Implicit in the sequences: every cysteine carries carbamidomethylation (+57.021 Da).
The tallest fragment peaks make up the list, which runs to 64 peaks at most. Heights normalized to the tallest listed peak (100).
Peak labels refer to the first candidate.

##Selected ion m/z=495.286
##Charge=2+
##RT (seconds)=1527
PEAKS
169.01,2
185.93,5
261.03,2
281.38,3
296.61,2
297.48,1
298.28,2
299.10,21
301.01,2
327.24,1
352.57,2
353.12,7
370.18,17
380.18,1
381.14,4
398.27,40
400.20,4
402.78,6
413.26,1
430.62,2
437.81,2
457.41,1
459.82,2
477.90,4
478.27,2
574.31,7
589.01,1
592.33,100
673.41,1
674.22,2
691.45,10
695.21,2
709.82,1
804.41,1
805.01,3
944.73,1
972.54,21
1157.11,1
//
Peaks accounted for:
y3	261.03
b3-H2O	281.38
b3	299.10
a4	370.18
y4 or b4	398.27
y8^2	402.78
y6	592.33
y7	691.45
Sequence: ANLVPPHGGK
Certainty: almost certain
Competing matches: n/a
Bonds covered: 4 of 9 | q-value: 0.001 | Organism: Desulfonema magnum | Residues the ladder does not order: A1-N2, P5-H7, G8-K10

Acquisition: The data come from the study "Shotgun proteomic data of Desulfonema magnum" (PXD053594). The specimen is from Desulfonema magnum str. Montpellier. The sample: material: cells; medium: succinate; extract: whole-cell lysate, in-solution tryptic digest (shotgun). Enzymatic digestion was performed using trypsin. The peptides were measured on Bruker Daltonics amaZon series. Fragment tolerance: 0.5 m/z.